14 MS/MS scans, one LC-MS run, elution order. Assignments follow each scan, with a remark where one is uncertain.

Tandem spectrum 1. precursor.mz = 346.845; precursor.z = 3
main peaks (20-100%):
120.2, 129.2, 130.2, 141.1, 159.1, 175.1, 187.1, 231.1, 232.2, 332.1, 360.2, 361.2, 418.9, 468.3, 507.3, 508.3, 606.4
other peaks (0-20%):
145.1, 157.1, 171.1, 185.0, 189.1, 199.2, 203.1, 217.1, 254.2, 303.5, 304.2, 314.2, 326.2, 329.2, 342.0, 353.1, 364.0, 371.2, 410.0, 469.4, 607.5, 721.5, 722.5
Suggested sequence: TTDDVFKGR (high)
Matched intensity: 47% | Backbone bonds with an ion: 7 of 8
Identified fragments:
175.1: y1
232.2: y2
360.2: y3
507.3: y4
254.2: y4++
606.4: y5
721.5: y6
418.9: y7++
203.1: b2
217.1: b4++
185.0: b2-H2O
120.2: immonium F
508.3: y4 M+1

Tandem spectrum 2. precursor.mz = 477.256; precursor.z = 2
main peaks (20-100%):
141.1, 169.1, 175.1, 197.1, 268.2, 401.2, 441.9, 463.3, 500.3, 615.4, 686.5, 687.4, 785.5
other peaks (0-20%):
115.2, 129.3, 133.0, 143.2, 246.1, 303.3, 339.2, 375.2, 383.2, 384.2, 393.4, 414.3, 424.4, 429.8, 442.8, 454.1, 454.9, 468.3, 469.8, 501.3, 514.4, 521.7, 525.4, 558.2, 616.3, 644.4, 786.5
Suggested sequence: APVADVPER (high)
Matched intensity: 75% | Backbone bonds with an ion: 7 of 8 | Organism: Methylorubrum extorquens
Identified fragments:
175.1: y1
401.2: y3
500.3: y4
615.4: y5
686.5: y6
785.5: y7
393.4: y7++
441.9: y8++
169.1: b2
268.2: b3
339.2: b4
454.1: b5
383.2: y3-H2O
141.1: a2
384.2: y3-NH3 or y7-H2O++
468.3: precursor-H2O++
501.3: y4 M+1
616.3: y5 M+1
687.4: y6 M+1
786.5: y7 M+1

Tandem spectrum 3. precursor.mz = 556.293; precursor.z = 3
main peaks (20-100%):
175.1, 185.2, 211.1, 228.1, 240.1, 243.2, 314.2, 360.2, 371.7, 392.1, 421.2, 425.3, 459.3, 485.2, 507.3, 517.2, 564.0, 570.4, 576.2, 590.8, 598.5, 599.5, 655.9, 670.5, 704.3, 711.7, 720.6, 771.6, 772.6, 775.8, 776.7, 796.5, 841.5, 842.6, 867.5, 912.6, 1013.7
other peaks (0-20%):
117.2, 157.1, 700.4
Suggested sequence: VQELALTAHQALGC(+57.02)R (high)
Matched intensity: 38% | Backbone bonds with an ion: 10 of 14 | Organism: Methylorubrum extorquens
Identified fragments:
175.1: y1
392.1: y3
576.2: y5
704.3: y6
421.2: y7++
507.3: y9++
564.0: y10++
599.5: y11++
655.9: y12++
720.6: y13++
228.1: b2
157.1: y1-H2O

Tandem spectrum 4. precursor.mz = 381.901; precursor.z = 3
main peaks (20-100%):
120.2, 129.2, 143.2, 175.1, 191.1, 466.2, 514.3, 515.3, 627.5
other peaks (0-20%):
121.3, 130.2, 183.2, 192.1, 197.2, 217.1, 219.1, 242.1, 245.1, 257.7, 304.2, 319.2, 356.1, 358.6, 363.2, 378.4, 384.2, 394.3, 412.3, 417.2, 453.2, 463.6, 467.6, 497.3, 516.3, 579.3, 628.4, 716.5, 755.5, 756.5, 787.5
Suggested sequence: AFGIKLPLER (high)
Matched intensity: 60% | Backbone bonds with an ion: 8 of 9 | Organism: Methylorubrum extorquens
Identified fragments:
175.1: y1
304.2: y2
417.2: y3
514.3: y4
257.7: y4++
627.5: y5
755.5: y6
378.4: y6++
463.6: y8++
358.6: y9+++
219.1: b2
497.3: y4-NH3
191.1: a2
120.2: immonium F
515.3: y4 M+1
628.4: y5 M+1
756.5: y6 M+1

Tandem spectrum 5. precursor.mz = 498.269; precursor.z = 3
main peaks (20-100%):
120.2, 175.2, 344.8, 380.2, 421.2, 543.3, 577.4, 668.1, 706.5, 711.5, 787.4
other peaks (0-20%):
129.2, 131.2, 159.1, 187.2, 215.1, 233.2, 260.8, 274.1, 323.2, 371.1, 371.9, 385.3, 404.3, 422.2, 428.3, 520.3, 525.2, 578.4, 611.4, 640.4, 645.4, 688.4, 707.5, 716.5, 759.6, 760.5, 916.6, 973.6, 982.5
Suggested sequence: ASLRDPFEGVFVR (high)
Matched intensity: 73% | Backbone bonds with an ion: 12 of 12
Identified fragments:
175.2: y1
274.1: y2
421.2: y3
520.3: y4
260.8: y4++
577.4: y5
706.5: y6
611.4: y10++
668.1: y11++
711.5: y12++
159.1: b2
428.3: b4
543.3: b5
640.4: b6
787.4: b7
916.6: b8
973.6: b9
404.3: y3-NH3
688.4: y6-H2O
344.8: y6-H2O++
385.3: b7-H2O++
131.2: a2
120.2: immonium F
422.2: y3 M+1
578.4: y5 M+1
707.5: y6 M+1

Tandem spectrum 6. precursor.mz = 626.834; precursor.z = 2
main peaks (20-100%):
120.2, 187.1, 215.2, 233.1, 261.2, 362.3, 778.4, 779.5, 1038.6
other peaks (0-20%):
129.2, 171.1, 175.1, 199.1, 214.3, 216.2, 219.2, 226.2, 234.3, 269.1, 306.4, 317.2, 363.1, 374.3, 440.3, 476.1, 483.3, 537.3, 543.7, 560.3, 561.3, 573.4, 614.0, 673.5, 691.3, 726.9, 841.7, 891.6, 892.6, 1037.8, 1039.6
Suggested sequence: TLFISMGEINK (high)
Matched intensity: 64% | Backbone bonds with an ion: 7 of 10
Identified fragments:
261.2: y2
374.3: y3
560.3: y5
691.3: y6
778.4: y7
891.6: y8
1038.6: y9
215.2: b2
362.3: b3
129.2: y1-H2O
673.5: y6-H2O
187.1: a2
120.2: immonium F
779.5: y7 M+1
892.6: y8 M+1
1039.6: y9 M+1

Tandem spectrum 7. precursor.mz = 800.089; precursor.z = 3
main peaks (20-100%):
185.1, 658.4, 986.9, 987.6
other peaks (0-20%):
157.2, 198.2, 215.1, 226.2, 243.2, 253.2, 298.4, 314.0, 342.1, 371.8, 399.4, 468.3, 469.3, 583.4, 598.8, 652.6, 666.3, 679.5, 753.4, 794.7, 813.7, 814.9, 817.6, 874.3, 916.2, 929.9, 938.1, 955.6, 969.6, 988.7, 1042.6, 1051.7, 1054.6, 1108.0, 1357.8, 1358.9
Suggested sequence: LALEPQIEFPKDEEQTIIER (fairly high)
Matched intensity: 64% | Backbone bonds with an ion: 8 of 19 | Organism: Methylorubrum extorquens
Identified fragments:
1357.8: y11
679.5: y11++
753.4: y12++
817.6: y13++
874.3: y14++
583.4: y14+++
938.1: y15++
986.9: y16++
658.4: y16+++
1108.0: y18++
185.1: b2
298.4: b3
652.6: b6
929.9: y15-NH3++
157.2: a2 or y1-H2O
1358.9: y11 M+1

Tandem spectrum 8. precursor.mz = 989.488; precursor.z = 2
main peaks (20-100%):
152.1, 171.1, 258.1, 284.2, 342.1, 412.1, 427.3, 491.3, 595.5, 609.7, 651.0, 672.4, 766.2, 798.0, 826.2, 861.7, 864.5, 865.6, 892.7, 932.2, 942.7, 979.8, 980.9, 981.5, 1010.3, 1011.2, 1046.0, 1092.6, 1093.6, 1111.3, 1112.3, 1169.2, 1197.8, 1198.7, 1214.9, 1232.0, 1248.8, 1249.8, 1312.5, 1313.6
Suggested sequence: DAAANTWGVLDVREDFAK (fairly high)
Matched intensity: 18% | Backbone bonds with an ion: 5 of 17
Identified fragments:
864.5: y7
1092.6: y9
1248.8: y11
932.2: y17++
258.1: b3
865.6: y7 M+1

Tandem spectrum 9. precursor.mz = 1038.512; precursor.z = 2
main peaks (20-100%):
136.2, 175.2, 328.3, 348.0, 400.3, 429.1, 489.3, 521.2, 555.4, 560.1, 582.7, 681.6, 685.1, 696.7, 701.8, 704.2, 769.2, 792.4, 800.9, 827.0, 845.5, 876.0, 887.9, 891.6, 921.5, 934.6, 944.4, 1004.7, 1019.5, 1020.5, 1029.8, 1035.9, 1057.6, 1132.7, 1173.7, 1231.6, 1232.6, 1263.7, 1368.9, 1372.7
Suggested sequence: (-17.03)-QALEPWHVLGEEGSAGGTVR (fairly high)
Matched intensity: 43% | Backbone bonds with an ion: 7 of 19
Identified fragments:
175.2: y1
489.3: y5
1019.5: y11
1132.7: y12
1231.6: y13
1368.9: y14
685.1: y14++
845.5: b7
944.4: b8
1057.6: b9
1372.7: b12
769.2: y15-H2O++
1029.8: precursor-H2O++
1020.5: y11 M+1
1232.6: y13 M+1

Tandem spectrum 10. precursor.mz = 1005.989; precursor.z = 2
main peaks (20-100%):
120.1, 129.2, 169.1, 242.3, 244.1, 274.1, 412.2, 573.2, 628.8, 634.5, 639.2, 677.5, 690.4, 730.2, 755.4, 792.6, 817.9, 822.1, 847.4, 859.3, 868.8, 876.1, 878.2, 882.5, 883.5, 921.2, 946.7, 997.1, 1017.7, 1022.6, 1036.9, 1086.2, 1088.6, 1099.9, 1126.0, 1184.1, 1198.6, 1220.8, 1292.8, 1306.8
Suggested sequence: TSNEGTEQFAETLLTDVR (fairly high)
Matched intensity: 22% | Backbone bonds with an ion: 5 of 17
Identified fragments:
274.1: y2
946.7: y8
1017.7: y9
1292.8: y11
847.4: b8
997.1: precursor-H2O++
120.1: immonium F

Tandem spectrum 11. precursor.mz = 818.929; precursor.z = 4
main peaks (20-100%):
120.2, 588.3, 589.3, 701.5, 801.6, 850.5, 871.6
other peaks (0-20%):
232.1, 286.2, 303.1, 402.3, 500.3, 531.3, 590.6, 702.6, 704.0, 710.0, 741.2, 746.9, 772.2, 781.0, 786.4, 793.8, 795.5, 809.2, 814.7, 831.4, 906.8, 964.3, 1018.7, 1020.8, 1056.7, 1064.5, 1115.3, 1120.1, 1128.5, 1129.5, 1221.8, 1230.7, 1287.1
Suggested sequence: LTVDAVKEREEWELLNNSQFGLLGEVAGR (high)
Matched intensity: 69% | Backbone bonds with an ion: 13 of 28
Identified fragments:
232.1: y2
303.1: y3
402.3: y4
531.3: y5
588.3: y6
701.5: y7
871.6: y9
1018.7: y10
500.3: b5
793.8: b13++
906.8: b15++
1020.8: b17++
1064.5: b18++
710.0: b18+++
1128.5: b19++
801.6: b20+++
120.2: immonium F
589.3: y6 M+1
702.6: y7 M+1

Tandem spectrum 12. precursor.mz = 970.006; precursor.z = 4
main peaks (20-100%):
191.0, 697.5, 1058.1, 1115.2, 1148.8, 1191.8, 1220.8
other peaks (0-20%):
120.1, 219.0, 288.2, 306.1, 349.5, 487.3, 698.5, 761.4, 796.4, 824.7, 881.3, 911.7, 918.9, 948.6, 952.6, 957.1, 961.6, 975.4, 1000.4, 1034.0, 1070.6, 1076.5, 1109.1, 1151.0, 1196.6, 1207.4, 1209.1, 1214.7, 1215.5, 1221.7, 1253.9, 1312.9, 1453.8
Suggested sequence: AFSETDQTEDLRAISVPTLVLHGEDDQIVPIVAAAR (fairly high)
Matched intensity: 43% | Backbone bonds with an ion: 12 of 35
Identified fragments:
487.3: y5
697.5: y7
349.5: y7++
796.4: y8
1453.8: y14
1058.1: y20++
1151.0: y22++
1207.4: y23++
918.9: y26+++
957.1: y27+++
1076.5: y30+++
219.0: b2
306.1: b3
288.2: b3-H2O
191.0: a2
120.1: immonium F
698.5: y7 M+1

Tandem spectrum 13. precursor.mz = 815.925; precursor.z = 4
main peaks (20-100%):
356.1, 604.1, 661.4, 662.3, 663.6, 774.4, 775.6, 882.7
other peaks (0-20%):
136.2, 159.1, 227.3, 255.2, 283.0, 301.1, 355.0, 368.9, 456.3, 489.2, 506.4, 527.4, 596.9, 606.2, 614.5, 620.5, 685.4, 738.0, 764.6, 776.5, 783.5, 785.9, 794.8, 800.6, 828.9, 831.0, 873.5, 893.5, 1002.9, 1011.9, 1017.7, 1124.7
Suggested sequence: GGSVLLEPVMKVEVVSPEEYTGSVIGDLNSR (fairly high)
Matched intensity: 49% | Backbone bonds with an ion: 8 of 30 | Organism: Methylorubrum extorquens
Identified fragments:
489.2: y4
604.1: y5
661.4: y6
774.4: y7
873.5: y8
301.1: b4
527.4: b6
606.2: b12++
283.0: b4-H2O
1017.7: y10 or y19-NH3++
136.2: immonium Y
662.3: y6 M+1
775.6: y7 M+1

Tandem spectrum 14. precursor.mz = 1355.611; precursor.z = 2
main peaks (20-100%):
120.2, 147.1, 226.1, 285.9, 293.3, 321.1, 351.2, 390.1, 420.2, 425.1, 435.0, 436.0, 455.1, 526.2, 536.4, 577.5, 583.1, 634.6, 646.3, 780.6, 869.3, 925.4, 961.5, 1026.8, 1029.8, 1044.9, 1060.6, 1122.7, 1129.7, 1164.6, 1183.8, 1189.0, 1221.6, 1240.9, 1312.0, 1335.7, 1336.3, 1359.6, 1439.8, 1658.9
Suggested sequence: FAVC(+57.02)FPNGC(+57.02)FAEAGGVSNELMTGFK (low)
Identified fragments:
147.1: y1
351.2: y3
583.1: y5
1439.8: y14

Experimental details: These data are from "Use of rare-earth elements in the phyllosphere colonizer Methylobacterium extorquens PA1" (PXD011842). Sample from Methylorubrum extorquens PA1. Sample details: strain: PA1; material: bacterial cells. Proteins were digested with trypsin. The instrument in this experiment was Orbitrap Fusion; ions were fragmented by HCD. Fragment m/z values are accurate only to about 0.5.